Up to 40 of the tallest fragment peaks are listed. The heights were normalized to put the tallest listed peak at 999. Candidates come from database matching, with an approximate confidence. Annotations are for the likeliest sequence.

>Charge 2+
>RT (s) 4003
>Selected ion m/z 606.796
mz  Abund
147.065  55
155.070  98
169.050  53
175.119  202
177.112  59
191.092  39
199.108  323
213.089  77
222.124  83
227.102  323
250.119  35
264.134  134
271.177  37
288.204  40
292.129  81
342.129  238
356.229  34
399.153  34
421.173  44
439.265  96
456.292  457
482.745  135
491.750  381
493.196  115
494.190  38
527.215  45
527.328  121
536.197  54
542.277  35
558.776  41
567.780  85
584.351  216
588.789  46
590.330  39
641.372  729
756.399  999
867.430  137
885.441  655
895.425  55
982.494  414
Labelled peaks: 756.399 -> y8 | 641.372 -> y7 | 885.441 -> y9 | 456.292 -> y4 | 982.494 -> y10 | 491.750 -> y10 2+ | 227.102 -> internal PE | 199.108 -> internal TP | 342.129 -> internal PED | 584.351 -> y6 | 175.119 -> y1 | 867.430 -> y9-H2O | 482.745 -> y10-H2O 2+ | 527.328 -> y5 | 439.265 -> y4-NH3 | 213.089 -> b2-H2O | 288.204 -> y2 | 271.177 -> y2-NH3 | 542.277 -> y11 2+ | 399.153 -> internal PEDG
Hits:
#1 [Acetyl]-STPEDGGAPALR (0.99)
Modified residues: acetylation on the N-terminus | Monoisotopic mass: 1211.5782 Da | Matched intensity: 82% | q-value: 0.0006 | Protein's organism: Chlamydomonas reinhardtii | Order taken from the database: P9-A10

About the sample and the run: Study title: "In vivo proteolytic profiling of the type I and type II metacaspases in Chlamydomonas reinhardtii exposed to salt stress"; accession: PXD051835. The sample analysed here came from Chlamydomonas reinhardtii. Experimental condition: material: cells; extract: N-terminal peptides enriched by strong cation exchange; mix: wild type (light label) and metacaspase mutant (heavy label). Digested with trypsin. Recorded with HCD fragmentation (instrument: Q Exactive HF).